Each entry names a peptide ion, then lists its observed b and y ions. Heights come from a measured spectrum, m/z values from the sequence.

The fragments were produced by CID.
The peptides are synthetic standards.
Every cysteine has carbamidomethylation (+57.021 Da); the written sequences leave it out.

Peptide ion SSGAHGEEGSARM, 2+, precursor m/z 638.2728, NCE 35
1. m/z 232.093 (1) [b3]
2. m/z 306.159 (3) [y2]
3. m/z 325.650 (1) [y6(2+)]
4. m/z 377.197 (7) [y3]
5. m/z 440.189 (29) [b5]
6. m/z 450.178 (1) [b10(2+)]
7. m/z 464.229 (5) [y4]
8. m/z 487.211 (82) [y9(2+)]
9. m/z 497.210 (10) [b6]
10. m/z 521.250 (26) [y5]
11. m/z 522.730 (17) [y10(2+)]
12. m/z 551.241 (39) [y11(2+)]
13. m/z 563.747 (40) [b12(2+)]
14. m/z 594.757 (20) [y12(2+)]
15. m/z 626.253 (31) [b7]
16. m/z 650.293 (20) [y6]
17. m/z 755.295 (13) [b8]
18. m/z 779.335 (20) [y7]
19. m/z 812.317 (4) [b9]
20. m/z 836.357 (100) [y8]
21. m/z 899.349 (4) [b10]
22. m/z 970.386 (3) [b11]
23. m/z 973.416 (24) [y9]
24. m/z 1044.453 (2) [y10]
25. m/z 1101.474 (3) [y11]

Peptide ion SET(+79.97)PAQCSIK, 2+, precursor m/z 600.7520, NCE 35
1. m/z 217.082 (18) [b2]
2. m/z 260.197 (6) [y2]
3. m/z 347.229 (9) [y3]
4. m/z 353.681 (1) [y6(2+)]
5. m/z 398.096 (46) [b3]
6. m/z 402.208 (4) [y7(2+)]
7. m/z 492.715 (16) [y8(2+)]
8. m/z 495.149 (11) [b4]
9. m/z 507.260 (43) [y4]
10. m/z 557.236 (14) [y9(2+)]
11. m/z 566.186 (15) [b5]
12. m/z 635.318 (17) [y5]
13. m/z 694.244 (5) [b6]
14. m/z 706.355 (9) [y6]
15. m/z 803.408 (100) [y7]
16. m/z 854.275 (2) [b7]
17. m/z 941.307 (3) [b8]
18. m/z 984.422 (26) [y8]
19. m/z 1054.391 (11) [b9]

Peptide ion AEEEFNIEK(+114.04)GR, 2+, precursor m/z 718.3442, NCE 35
1. m/z 232.140 (16) [y2]
2. m/z 330.130 (10) [b3]
3. m/z 459.172 (15) [b4]
4. m/z 474.278 (49) [y3]
5. m/z 489.262 (6) [y7(2+)]
6. m/z 553.783 (8) [y8(2+)]
7. m/z 602.778 (3) [b9(2+)]
8. m/z 603.321 (100) [y4]
9. m/z 606.241 (15) [b5]
10. m/z 618.304 (33) [y9(2+)]
11. m/z 631.288 (2) [b10(2+)]
12. m/z 682.826 (9) [y10(2+)]
13. m/z 830.448 (66) [y6]
14. m/z 833.368 (26) [b7]
15. m/z 962.410 (10) [b8]
16. m/z 977.516 (41) [y7]
17. m/z 1106.559 (15) [y8]
18. m/z 1204.548 (19) [b9]
19. m/z 1235.601 (6) [y9]
20. m/z 1261.570 (4) [b10]

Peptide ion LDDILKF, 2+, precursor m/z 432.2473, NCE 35
1. m/z 166.086 (89) [y1]
2. m/z 229.118 (43) [b2]
3. m/z 294.181 (23) [y2]
4. m/z 318.192 (2) [y5(2+)]
5. m/z 344.145 (30) [b3]
6. m/z 349.708 (14) [b6(2+)]
7. m/z 407.265 (40) [y3]
8. m/z 457.229 (18) [b4]
9. m/z 520.349 (17) [y4]
10. m/z 570.313 (46) [b5]
11. m/z 635.376 (100) [y5]
12. m/z 698.408 (77) [b6]
13. m/z 750.403 (24) [y6]

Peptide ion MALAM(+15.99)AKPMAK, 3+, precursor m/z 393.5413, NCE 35
1. m/z 175.099 (8) [y3(2+)]
2. m/z 203.085 (8) [b2]
3. m/z 316.169 (2) [b3]
4. m/z 387.206 (3) [b4]
5. m/z 432.228 (12) [y8(2+)]
6. m/z 446.243 (3) [y4]
7. m/z 488.770 (85) [y9(2+)]
8. m/z 524.288 (100) [y10(2+)]
9. m/z 574.338 (1) [y5]

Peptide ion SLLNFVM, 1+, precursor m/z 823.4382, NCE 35
1. m/z 428.250 (6) [b4]
2. m/z 510.238 (4) [y4]
3. m/z 575.319 (54) [b5]
4. m/z 623.322 (8) [y5]
5. m/z 674.387 (100) [b6]

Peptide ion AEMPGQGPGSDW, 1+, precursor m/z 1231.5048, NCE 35
1. m/z 561.230 (12) [y5]
2. m/z 614.260 (3) [b6]
3. m/z 618.252 (23) [y6]
4. m/z 671.282 (3) [b7]
5. m/z 746.310 (2) [y7]
6. m/z 803.332 (2) [y8]
7. m/z 900.385 (100) [y9]
8. m/z 912.388 (6) [b10]
9. m/z 1027.415 (10) [b11]
10. m/z 1031.425 (30) [y10]

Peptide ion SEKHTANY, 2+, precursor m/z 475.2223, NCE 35
1. m/z 182.081 (19) [y1]
2. m/z 217.082 (10) [b2]
3. m/z 296.124 (19) [y2]
4. m/z 345.177 (3) [b3]
5. m/z 367.161 (53) [y3]
6. m/z 384.685 (100) [b7(2+)]
7. m/z 431.706 (11) [y7(2+)]
8. m/z 468.209 (16) [y4]
9. m/z 482.236 (5) [b4]
10. m/z 583.283 (25) [b5]
11. m/z 605.268 (10) [y5]
12. m/z 654.321 (28) [b6]
13. m/z 733.363 (33) [y6]
14. m/z 768.363 (8) [b7]

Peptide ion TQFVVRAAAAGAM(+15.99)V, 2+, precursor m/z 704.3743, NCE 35
1. m/z 230.114 (4) [b2]
2. m/z 265.122 (24) [y2]
3. m/z 336.159 (8) [y3]
4. m/z 377.182 (5) [b3]
5. m/z 393.180 (32) [y4]
6. m/z 401.732 (2) [b7(2+)]
7. m/z 437.251 (1) [b8(2+)]
8. m/z 464.217 (42) [y5]
9. m/z 472.769 (2) [b9(2+)]
10. m/z 476.250 (5) [b4]
11. m/z 508.288 (3) [b10(2+)]
12. m/z 516.287 (6) [y11(2+)]
13. m/z 535.254 (36) [y6]
14. m/z 536.799 (5) [b11(2+)]
15. m/z 572.317 (14) [b12(2+)]
16. m/z 575.319 (11) [b5]
17. m/z 589.821 (9) [y12(2+)]
18. m/z 606.292 (10) [y7]
19. m/z 645.835 (62) [b13(2+)]
20. m/z 653.850 (5) [y13(2+)]
21. m/z 677.329 (16) [y8]
22. m/z 731.420 (11) [b6]
23. m/z 802.457 (7) [b7]
24. m/z 833.430 (19) [y9]
25. m/z 873.494 (62) [b8]
26. m/z 932.498 (12) [y10]
27. m/z 944.531 (79) [b9]
28. m/z 1015.568 (100) [b10]
29. m/z 1031.567 (13) [y11]
30. m/z 1072.590 (17) [b11]
31. m/z 1143.627 (34) [b12]
32. m/z 1178.635 (15) [y12]

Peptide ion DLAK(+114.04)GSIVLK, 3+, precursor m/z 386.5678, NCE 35
1. m/z 147.113 (2) [y1]
2. m/z 229.118 (29) [b2]
3. m/z 236.678 (2) [y4(2+)]
4. m/z 260.197 (2) [y2]
5. m/z 271.650 (15) [b4(2+)]
6. m/z 280.194 (2) [y5(2+)]
7. m/z 300.155 (9) [b3]
8. m/z 308.705 (2) [y6(2+)]
9. m/z 343.677 (2) [b6(2+)]
10. m/z 359.265 (9) [y3]
11. m/z 400.219 (2) [b7(2+)]
12. m/z 429.774 (24) [y7(2+)]
13. m/z 449.753 (1) [b8(2+)]
14. m/z 465.293 (100) [y8(2+)]
15. m/z 472.349 (5) [y4]
16. m/z 506.295 (2) [b9(2+)]
17. m/z 521.835 (5) [y9(2+)]
18. m/z 559.381 (2) [y5]
19. m/z 599.315 (1) [b5]
20. m/z 616.403 (13) [y6]